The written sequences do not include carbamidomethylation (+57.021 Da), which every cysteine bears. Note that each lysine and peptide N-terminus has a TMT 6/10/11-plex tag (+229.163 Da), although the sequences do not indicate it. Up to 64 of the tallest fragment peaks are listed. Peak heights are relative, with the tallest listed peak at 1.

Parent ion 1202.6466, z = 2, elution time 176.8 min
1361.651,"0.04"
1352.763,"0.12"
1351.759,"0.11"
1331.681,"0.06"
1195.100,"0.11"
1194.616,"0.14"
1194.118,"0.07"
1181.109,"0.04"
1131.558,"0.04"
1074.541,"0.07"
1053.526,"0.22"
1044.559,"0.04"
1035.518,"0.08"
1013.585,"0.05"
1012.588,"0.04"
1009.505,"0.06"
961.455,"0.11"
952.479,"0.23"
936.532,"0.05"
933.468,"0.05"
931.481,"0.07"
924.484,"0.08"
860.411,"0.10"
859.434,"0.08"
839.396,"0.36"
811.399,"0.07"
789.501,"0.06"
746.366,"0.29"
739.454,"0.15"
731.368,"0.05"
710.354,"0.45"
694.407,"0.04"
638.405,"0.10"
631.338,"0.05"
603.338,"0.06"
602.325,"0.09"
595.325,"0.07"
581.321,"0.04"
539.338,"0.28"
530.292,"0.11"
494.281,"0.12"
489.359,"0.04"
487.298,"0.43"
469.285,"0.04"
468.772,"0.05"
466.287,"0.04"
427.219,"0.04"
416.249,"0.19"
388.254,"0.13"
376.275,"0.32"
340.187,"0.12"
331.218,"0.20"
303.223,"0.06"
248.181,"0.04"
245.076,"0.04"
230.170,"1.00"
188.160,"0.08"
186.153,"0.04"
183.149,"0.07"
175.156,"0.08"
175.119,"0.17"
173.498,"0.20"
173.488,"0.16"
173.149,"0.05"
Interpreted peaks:
ion	m/z
y1	376.275
y2	539.338
y3	638.405
y4	739.454
y7	1012.588
y10	1351.759
b1	331.218
b2	494.281
b3	595.325
b4	710.354
b5	839.396
b6	952.479
b7	1053.526
b7-H2O	1035.518
a1	303.223
a2	466.287
a5	811.399
a6	924.484
internal-PIE	340.187
internal-PIES	427.219
tag ion	230.170
y7 isotope	1013.585
y10 isotope	1352.763
First choice: TYTDELTPIESSVTVYK, almost certain, 99%
Modified residues: only the fixed ones
Molecular formula: C103[13C]8H176N20[15N]2O36
Calculated mass: 2403.2827 Da
Precursor mass error: -1.7 ppm
Share of listed intensity explained: 54%
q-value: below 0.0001
Measured neutral mass: 2403.279 Da
Residues whose order the peaks leave open: P8-E10, S11-V13
Further peaks fit a co-eluting peptide: WNTDNTLGTEITVEDQLAR, charge 2, m/z 1203.11; its peaks: y1 175.119, y4 487.298, b2 530.292, y5 602.325, b3 631.338, y6 731.368, b4 746.366, b5 860.411, y8 931.481, b6 961.455, y9 1044.559, b7 1074.541, b8 1131.558, y12 1331.681, b10 1361.651

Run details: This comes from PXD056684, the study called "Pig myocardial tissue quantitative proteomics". Sample source (organism): Sus scrofa domesticus. Sample conditions: strain: Large White; material: myocardial tissue. Cleavage enzyme: trypsin. Precursors were fragmented using HCD; instrument: Orbitrap Fusion.